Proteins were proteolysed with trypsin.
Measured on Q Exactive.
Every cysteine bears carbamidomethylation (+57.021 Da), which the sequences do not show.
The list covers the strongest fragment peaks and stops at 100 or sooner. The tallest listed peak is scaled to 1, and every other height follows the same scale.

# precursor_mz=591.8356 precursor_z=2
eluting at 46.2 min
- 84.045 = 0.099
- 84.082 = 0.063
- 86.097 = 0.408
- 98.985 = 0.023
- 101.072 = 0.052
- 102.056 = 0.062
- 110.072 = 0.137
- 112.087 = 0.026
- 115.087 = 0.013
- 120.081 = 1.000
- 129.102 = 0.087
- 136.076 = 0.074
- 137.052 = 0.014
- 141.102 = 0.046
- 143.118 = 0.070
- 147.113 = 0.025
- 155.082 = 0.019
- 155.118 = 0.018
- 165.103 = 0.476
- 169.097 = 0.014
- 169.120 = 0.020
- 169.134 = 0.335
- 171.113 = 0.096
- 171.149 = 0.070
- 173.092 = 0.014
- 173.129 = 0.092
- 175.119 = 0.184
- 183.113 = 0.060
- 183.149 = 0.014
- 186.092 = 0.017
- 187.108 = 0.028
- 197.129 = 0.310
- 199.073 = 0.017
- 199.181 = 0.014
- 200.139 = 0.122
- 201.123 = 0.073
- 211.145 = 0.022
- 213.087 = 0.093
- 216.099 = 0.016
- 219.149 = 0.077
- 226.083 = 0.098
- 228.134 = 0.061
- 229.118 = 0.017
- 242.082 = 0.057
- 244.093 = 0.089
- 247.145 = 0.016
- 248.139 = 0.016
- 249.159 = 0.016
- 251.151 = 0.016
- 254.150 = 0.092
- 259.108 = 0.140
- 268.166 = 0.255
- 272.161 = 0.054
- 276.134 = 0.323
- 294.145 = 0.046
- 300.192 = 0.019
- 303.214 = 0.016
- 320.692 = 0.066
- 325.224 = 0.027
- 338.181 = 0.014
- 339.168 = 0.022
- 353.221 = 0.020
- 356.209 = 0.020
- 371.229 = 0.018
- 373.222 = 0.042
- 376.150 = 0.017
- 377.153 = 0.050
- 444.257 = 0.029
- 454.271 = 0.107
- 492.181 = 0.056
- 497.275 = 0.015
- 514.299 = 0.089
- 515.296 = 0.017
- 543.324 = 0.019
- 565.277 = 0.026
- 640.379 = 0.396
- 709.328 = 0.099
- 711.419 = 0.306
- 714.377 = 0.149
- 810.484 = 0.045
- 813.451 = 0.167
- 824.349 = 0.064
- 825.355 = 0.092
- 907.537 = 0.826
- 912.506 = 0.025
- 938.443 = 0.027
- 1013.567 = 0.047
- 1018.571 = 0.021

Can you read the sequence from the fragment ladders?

From precursor m/z 591.8356 and charge 2+, the neutral mass comes to 1181.657 Da.

Series: y; read from: C-terminus; start: water plus a proton (19.018):
y1 175.119: +156.101 = R
y3 373.222: +198.103 = a gap (could be P + T, in either order)
y4 444.257: +71.035 = A
y5 543.324: +99.067 = V
y6 640.379: +97.055 = P
y7 711.419: +71.040 = A
y8 810.484: +99.065 = V
y9 907.537: +97.053 = P
Last y ion to MH+: 275.13 = a gap (could be F + Q, or K + M(+15.99), in either order)

What the steps support is (275.13 Da)PVAPVA(198.103 Da)R; they leave the rest open.

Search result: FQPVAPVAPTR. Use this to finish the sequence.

FQ accounts for the 275.13 gap (calc. 275.127).
PT accounts for the 198.103 gap (calc. 198.100).
Its calculated mass is 1181.656 Da, and the precursor gives 1181.657.

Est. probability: 99%
Fragment annotation:
ion	m/z
y(1)	175.12
y(3)	373.22
y(4)	444.26
y(5)	543.32
y(6)	640.38
y(6)^2	320.69
y(7)	711.42
y(7)^2	356.21
y(8)	810.48
y(9)	907.54
y(9)^2	454.27
b(2)	276.13
y(10)-NH3	1018.57
b(2)-NH3	259.11
a(2)	248.14
internal AP-CO	141.10
internal AP	169.10
internal PV-CO	169.13
internal PV	197.13
internal PVA	268.17
immonium Q-NH3	84.05
immonium Q	101.07
immonium R-NH3	112.09
immonium F	120.08
Likely also present: VATVVAEPLER (2+), giving b(2) 171.11, b(3) 272.16, b(4) 371.23, y(4) 514.30, y(6) 714.38, y(7) 813.45, y(9) 1013.57